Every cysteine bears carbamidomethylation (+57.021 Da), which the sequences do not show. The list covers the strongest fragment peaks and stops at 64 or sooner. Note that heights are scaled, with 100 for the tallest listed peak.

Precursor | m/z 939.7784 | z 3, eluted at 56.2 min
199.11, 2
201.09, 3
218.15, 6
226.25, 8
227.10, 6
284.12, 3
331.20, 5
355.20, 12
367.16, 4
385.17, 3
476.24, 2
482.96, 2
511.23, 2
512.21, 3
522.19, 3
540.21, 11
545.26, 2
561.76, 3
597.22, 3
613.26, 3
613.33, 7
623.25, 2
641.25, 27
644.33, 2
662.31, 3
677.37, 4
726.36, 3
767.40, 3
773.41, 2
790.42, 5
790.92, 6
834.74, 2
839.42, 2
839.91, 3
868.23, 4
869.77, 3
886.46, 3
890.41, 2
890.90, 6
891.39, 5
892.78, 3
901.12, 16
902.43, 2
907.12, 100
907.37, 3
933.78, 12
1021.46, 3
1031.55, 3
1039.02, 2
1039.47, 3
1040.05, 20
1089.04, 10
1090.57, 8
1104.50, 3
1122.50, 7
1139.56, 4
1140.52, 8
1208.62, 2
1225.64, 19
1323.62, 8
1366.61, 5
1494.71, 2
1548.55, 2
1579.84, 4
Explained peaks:
218.15: y2
476.24: y4
1323.62: y11
662.31: y11^2
726.36: y12^2
839.42: y14^2
1089.04: y19^2
1139.56: y20^2
834.74: y22^3
201.09: b2
540.21: b5
641.25: b6
1039.47: b10
1140.52: b11
1366.61: b13
1494.71: b14
545.26: y5-H3PO4
644.33: y6-H3PO4
886.46: y8-H3PO4
1225.64: y11-H3PO4
613.33: y11-H3PO4^2
677.37: y12-H3PO4^2
1579.84: y14-H3PO4
790.42: y14-H3PO4^2
1040.05: y19-H3PO4^2
1090.57: y20-H3PO4^2
522.19: b5-H2O
623.25: b6-H2O
1021.46: b10-H2O
511.23: b10-H2O^2
1122.50: b11-H2O
561.76: b11-H2O^2
512.21: a5
613.26: a6
907.12: parent-H3PO4^3
933.78: parent-H2O^3
199.11: internal TP
227.10: internal PE
355.20: internal PEK
790.92: y14-H3PO4^2 13C
839.91: y14^2 13C
Peptide: [Acetyl]-ASDSHTPTVTTPEKPLENKVS[Phospho]EEAK
P(correct): 0.99
Chemical formula: C116H190N31O48P
Intensity explained: 79%
Bonds covered: 10 of 24
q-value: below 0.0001
Source protein: Neurofilament protein-like protein (At3g05900, F4J9K9)
Position in protein: 2-26
Measured neutral mass: 2816.313 Da
Order taken from the database: A1-S2, S4-H5, P7-T10, P12-E13, P15-S21, A24-K25

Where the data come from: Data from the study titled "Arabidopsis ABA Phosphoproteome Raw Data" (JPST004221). The sample was sourced from Arabidopsis thaliana. Conditions of this sample: strain: Col-0; genotype: wild type; material: shoot; treatment: abscisic acid (ABA); dose: 50 µM; time: 90 min; extract: phosphopeptide enrichment (HAMMOC). Protein digestion was performed with trypsin. Spectra were acquired by HCD fragmentation; the instrument was Q Exactive.